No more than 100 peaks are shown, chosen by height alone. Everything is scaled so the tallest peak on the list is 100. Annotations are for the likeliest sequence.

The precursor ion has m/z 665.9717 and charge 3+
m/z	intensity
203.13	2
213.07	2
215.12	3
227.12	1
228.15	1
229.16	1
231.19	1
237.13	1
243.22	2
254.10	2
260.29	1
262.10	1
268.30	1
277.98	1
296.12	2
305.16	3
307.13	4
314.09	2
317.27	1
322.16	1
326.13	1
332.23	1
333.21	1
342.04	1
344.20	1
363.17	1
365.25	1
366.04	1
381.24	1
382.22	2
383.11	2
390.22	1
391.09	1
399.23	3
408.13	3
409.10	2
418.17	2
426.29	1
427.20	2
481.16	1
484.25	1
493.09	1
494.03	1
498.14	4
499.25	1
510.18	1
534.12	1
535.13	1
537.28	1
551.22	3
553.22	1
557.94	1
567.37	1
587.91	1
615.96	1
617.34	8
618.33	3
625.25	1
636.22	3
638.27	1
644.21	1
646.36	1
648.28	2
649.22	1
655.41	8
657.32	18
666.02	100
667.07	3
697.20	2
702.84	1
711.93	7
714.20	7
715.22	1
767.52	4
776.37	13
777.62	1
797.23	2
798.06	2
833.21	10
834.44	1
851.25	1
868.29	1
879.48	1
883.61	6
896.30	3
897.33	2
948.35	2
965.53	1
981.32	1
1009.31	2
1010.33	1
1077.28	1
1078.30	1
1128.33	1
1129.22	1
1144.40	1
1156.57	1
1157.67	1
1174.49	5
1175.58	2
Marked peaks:
* 307.13 = y2
* 408.13 = y3
* 537.28 = y4
* 697.20 = y5
* 655.41 = y10^2
* 711.93 = y11^2
* 776.37 = y12^2
* 833.21 = y13^2
* 883.61 = y14^2
* 231.19 = b2
* 332.23 = b3
* 213.07 = b2-H2O
* 314.09 = b3-H2O
* 427.20 = b4-H2O
* 203.13 = a2
Possible sequences:
  ETTIEIPREETC(+57.02)ETC(+57.02)K [99%]
Mods: carbamidomethylation on C12 and carbamidomethylation on C15
Calculated monoisotopic mass: 1994.8925 Da
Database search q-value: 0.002
Taxon: Bacillus subtilis
Order taken from the database: E1-T2, P7-T11, C15-K16

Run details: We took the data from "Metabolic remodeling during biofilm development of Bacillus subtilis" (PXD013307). The sample material stems from Bacillus subtilis subsp. subtilis NCIB 3610 = ATCC 6051 = DSM 10. Proteolytic enzyme: trypsin. The fragments were produced by HCD. Fragments were measured at unit resolution, so match them within 0.5 m/z.